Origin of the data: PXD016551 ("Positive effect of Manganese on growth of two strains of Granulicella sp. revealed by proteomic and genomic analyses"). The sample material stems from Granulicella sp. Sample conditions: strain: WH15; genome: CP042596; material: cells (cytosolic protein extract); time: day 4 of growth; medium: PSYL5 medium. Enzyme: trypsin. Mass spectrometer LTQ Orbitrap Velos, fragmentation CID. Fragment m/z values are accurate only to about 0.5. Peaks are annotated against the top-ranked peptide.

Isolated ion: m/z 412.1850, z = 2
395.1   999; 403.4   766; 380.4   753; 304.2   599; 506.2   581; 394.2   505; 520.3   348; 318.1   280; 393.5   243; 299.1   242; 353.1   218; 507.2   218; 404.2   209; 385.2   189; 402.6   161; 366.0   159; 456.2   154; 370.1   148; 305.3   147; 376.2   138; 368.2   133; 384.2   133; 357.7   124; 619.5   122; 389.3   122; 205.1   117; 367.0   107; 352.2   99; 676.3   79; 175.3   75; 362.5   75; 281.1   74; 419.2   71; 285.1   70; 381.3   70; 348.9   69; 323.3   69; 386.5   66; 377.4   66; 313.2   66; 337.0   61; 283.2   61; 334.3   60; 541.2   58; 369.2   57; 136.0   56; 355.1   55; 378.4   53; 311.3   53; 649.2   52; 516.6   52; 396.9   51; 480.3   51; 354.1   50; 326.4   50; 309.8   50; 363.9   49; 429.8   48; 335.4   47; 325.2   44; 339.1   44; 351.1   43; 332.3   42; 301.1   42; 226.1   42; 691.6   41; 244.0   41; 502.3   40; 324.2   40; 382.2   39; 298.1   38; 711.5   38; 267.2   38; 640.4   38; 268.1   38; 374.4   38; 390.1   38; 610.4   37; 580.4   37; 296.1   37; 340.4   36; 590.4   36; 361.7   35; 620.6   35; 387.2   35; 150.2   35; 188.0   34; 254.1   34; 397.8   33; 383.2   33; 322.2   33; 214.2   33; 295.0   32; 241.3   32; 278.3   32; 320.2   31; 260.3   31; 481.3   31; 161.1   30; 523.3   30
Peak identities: y2 = 304.2, y3 = 419.2, y4 = 506.2, y5 = 619.5, y6 = 676.3, b2 = 205.1, b3 = 318.1, b5 = 520.3, b6 = 649.2, b4-H2O = 387.2, prec-H2O²⁺ = 403.4, y4+i = 507.2, y5+i = 620.6
Putative IDs:
1) M(+15.99)GISDER [99%]
Modified residues: oxidation on M1; Formula: C31H54N10O14S; Matched intensity: 29%; Cleavages seen: 6 of 6